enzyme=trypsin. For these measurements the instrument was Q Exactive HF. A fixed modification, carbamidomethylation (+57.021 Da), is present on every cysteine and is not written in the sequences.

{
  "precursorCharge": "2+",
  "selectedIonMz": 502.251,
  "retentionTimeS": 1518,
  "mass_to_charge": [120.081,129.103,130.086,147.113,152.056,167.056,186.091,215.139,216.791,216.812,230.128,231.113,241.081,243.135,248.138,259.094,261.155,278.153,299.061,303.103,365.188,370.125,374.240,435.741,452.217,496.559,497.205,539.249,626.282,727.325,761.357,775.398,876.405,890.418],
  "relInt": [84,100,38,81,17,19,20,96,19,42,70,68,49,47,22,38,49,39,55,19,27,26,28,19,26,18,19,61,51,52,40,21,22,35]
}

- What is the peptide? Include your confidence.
  IEEEELNK (confident, 98%)

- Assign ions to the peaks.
  129.103: y(1)-H2O; 215.139: a(2); 147.113: y(1); 261.155: y(2); 243.135: b(2); 130.086: y(1)-NH3; 890.418: y(7); 374.240: y(3)

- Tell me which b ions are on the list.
  b2.

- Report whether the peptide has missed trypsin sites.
  No.